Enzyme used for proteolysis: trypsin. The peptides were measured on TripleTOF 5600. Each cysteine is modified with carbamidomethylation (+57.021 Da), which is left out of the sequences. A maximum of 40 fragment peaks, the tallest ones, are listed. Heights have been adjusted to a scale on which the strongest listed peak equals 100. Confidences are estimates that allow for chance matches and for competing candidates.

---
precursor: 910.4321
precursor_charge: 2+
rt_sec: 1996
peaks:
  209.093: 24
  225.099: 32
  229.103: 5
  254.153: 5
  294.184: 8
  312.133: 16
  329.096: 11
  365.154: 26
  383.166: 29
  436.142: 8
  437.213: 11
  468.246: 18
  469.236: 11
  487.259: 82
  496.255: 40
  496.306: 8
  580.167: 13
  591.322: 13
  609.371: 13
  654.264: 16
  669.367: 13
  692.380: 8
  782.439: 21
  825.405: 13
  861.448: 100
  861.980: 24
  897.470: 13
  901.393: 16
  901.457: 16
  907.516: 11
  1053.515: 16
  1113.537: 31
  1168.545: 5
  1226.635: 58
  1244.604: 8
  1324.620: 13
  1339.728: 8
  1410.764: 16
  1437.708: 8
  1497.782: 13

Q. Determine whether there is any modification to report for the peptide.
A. Yes. What should be reported: phosphorylation on S12.

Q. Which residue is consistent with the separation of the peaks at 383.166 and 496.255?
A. The peaks are 113.089 apart, matching leucine or isoleucine (L/I) with residue mass 113.084.

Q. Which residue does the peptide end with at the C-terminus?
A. R (arginine).

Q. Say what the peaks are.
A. y(5) at 487.26, y(6) +S(ph) at 654.26, y(12) at 1324.62, y(13) +I at 1437.71, b(2) +SH at 225.10, b(3) +S at 312.13, b(4) +A at 383.17, b(5) +I at 496.26, b(8) +LTD at 825.41, b(10) +DI at 1053.52, y(7)-H3PO4 at 669.37, y(8)-H3PO4 at 782.44, y(9)-H3PO4 at 897.47, y(11)-H3PO4 at 1113.54, y(12)-H3PO4 at 1226.64, y(13)-H3PO4 at 1339.73, y(14)-H3PO4 at 1410.76, y(15)-H3PO4 at 1497.78, b(4)-H2O at 365.15, b(6)-H2O at 591.32, b(7)-H2O at 692.38, precursor-H3PO4++ at 861.45

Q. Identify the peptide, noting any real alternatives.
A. SHSAILTDDIIS(ph)PSAGR, probability 98%

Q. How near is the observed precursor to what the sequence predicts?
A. The expected m/z is 910.4329, making the error -0.9 ppm.